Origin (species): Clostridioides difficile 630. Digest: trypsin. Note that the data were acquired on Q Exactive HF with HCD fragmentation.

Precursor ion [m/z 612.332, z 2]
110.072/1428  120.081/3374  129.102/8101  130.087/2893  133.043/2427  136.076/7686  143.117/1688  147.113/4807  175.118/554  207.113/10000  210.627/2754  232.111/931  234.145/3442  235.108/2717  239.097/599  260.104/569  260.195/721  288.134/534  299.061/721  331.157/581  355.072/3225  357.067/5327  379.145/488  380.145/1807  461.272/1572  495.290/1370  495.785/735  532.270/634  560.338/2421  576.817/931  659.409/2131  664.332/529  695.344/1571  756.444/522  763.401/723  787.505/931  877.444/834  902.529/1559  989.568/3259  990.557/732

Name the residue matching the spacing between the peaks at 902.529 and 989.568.
The interval measures 87.039 and matches serine (S), residue mass 87.032.

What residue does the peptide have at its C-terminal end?
Lysine, symbol K.

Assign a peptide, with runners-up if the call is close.
AYSDKVVNLSK
How sure: high
Other contenders: -

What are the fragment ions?
y1-H2O = 129.102 | y1-NH3 = 130.087 | Imm-Y = 136.076 | y1 = 147.113 | a2 = 207.113 | y2 = 234.145 | b2 = 235.108 | y4 = 461.272 | y9++ = 495.290 | y5 = 560.338 | y10++ = 576.817 | y6 = 659.409 | b6 = 664.332 | b7 = 763.401 | y7 = 787.505 | b8 = 877.444 | y8 = 902.529 | y9 = 989.568

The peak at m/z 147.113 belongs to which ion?
m/z 147.113 represents y1, namely the last residue (K), charge 1+.

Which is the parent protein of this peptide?
Modulator of DNA gyrase, peptidase U62 (CD630_28660, Q183U8), residues 135 to 145.

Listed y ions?
y1, y2, y4, y5, y6, y7, y8, y9 and y10.

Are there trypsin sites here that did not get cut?
n = 1; after K5.